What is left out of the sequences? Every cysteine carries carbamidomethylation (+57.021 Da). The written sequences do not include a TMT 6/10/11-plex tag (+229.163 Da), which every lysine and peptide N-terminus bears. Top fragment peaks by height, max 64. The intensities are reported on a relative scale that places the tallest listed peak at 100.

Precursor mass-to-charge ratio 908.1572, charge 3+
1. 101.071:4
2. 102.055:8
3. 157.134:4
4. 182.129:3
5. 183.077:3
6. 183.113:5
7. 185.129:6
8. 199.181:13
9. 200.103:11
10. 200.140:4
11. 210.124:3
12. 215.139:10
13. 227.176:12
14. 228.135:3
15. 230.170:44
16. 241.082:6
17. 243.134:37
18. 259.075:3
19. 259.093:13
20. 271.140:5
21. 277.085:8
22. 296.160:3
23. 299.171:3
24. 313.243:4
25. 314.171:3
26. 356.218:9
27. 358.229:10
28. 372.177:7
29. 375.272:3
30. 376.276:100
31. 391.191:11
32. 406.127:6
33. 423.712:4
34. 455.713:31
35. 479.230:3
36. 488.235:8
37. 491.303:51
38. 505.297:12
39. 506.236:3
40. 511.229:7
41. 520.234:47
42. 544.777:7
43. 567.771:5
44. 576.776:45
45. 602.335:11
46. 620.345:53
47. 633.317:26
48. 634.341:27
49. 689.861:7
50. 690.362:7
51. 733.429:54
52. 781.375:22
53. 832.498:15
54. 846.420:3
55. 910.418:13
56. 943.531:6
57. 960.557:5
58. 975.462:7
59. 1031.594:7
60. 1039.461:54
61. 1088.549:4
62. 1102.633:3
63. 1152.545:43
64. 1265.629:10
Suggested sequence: QFEM(ox)EELILELAAQVLEDK
Probability correct: 0.99
Modifications: oxidation on M4 | Chemical formula: C116[13C]8H202N24[15N]2O39S | Explained intensity: 76% | Cleavages seen: 16 of 18 | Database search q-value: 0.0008 | Source protein: Calsequestrin-1 (Casq1, O09165) | Location: 84-102 | Taxon: Mus musculus | Measured neutral mass: 2721.450 Da | Order not fixed by the main ion series: L9-L11
Interpreted peaks: 101.07 immonium Q | 102.06 immonium E | 157.13 int. LA-CO | 185.13 int. LA | 199.18 int. LI-CO | 200.10 int. AQ | 200.14 int. QV-CO | 215.14 int. EL-CO | 227.18 int. LI | 228.14 int. QV | 230.17 intact tag | 241.08 int. EE-H2O | 243.13 int. EL | 259.08 int. EM(ox)-H2O | 259.09 int. EE | 271.14 int. AAQ | 277.09 int. EM(ox) | 296.16 int. ELA-H2O | 299.17 int. AQV | 314.17 int. ELA | 356.22 int. ELI | 358.23 b1 | 372.18 int. EEL | 376.28 y1 | 406.13 int. EM(ox)E | 491.30 y2 | 505.30 b2 | 602.34 y3-H2O | 620.35 y3 | 634.34 b3 | 733.43 y4 | 781.38 b4 | 832.50 y5 | 846.42 b5-CH4SO | 910.42 b5 | 943.53 y6-NH3 | 960.56 y6 | 975.46 b6-CH4SO | 1031.59 y7 | 1039.46 b6 | 1088.55 b7-CH4SO | 1102.63 y8 | 1152.55 b7 | 1265.63 b8

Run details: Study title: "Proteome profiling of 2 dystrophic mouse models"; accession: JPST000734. Sampled organism(s): Mus musculus. Recorded for this sample: strain: C57BL/6 background; material: tibialis anterior muscle; health: mixed: healthy and Duchenne muscular dystrophy models; time: 80 weeks of age; multiplexed genotypes: wild type, mdx, mdx52 (3 mice each); fraction: IEF fraction 10. The proteins underwent trypsin digestion. Mass spectrometer Q Exactive, fragmentation HCD.